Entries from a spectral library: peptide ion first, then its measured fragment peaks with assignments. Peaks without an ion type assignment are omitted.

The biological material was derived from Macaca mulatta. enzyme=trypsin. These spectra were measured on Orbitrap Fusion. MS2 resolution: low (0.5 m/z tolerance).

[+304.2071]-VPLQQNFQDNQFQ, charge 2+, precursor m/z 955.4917
  mz[1506.71] = 999 [y12]
  mz[404.29] = 568 [b1]
  mz[1507.67] = 328 [y12 M+1]
  mz[1489.69] = 143 [y12-NH3]
  mz[870.57] = 127 [b5]
  mz[1259.71] = 104 [b8]
  mz[614.37] = 104 [b3]
  mz[1616.77] = 90 [b11]
  mz[946.35] = 80 [precursor-H2O++]
  mz[984.55] = 77 [b6]
  mz[1296.52] = 72 [y10]
  mz[1131.49] = 70 [b7]
  mz[1168.43] = 69 [y9]
  mz[1490.59] = 68 [y12-NH3 M+1]
  mz[779.27] = 61 [y6]
  mz[1040.45] = 61 [y8]
  mz[1488.77] = 60 [b10]
  mz[926.49] = 58 [y7]
  mz[1114.55] = 57 [b7-NH3]
  mz[1617.93] = 49 [b11 M+1]
  mz[651.28] = 47 [y5]
Reliability: confident, 99%